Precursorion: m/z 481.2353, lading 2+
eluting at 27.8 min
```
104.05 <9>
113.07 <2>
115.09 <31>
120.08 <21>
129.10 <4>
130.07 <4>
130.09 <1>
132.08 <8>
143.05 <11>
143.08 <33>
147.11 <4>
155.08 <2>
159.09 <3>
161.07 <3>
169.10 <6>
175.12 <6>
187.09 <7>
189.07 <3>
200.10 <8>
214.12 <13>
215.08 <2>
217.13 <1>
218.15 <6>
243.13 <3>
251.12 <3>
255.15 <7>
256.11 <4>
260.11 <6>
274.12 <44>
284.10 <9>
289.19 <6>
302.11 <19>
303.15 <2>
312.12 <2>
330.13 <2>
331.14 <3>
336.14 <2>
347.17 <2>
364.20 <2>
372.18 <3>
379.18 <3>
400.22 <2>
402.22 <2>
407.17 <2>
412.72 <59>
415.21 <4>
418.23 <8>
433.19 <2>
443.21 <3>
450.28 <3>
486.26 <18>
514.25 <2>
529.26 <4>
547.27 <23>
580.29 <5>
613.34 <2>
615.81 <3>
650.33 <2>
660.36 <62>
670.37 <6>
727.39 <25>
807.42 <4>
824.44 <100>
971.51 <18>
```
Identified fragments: y(1)-H2O 129.10 | y(1)-NH3 130.09 | y(1) 147.11 | imm W 159.09 | y(2) 218.15 | a(2) 274.12 | b(2)-H2O 284.10 | y(3) 289.19 | b(2) 302.11 | int EEA-H2O 312.12 | int EEA 330.13 | int LEE 372.18 | y(4)-H2O 400.22 | y(7)-NH3(2+) 415.21 | y(4) 418.23 | int LEEA 443.21 | y(5)-H2O 529.26 | y(5) 547.27 | y(6) 660.36
First choice: DWLEEAAK (secure)
Modifications: none
Formula: C43H64N10O15
Explained intensity: 32%
Cleavages seen: 6 of 7
Protein: Ketol-acid reductoisomerase (NADP(+)) (ilvC, B2URB8)
Likely co-fragmented peptide: AAAAGMFPGGYFKR (3+), giving b(2) 143.08 | y(1) 175.12 | b(3) 214.12 | y(3) 450.28 | y(4) 613.34 | y(5) 670.37 | y(6) 727.39 | y(7) 824.44 | y(8) 971.51

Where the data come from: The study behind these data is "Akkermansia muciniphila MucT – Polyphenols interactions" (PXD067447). In terms of species, the sample is from Akkermansia muciniphila ATCC BAA-835. Experimental condition: strain: MucT (ATCC BAA-835); material: cells; medium: basal medium; treatment: vehicle control; time: 12 h. Digestion was done with trypsin. The measurements used Orbitrap Exploris 480 as the mass spectrometer and HCD for fragmentation.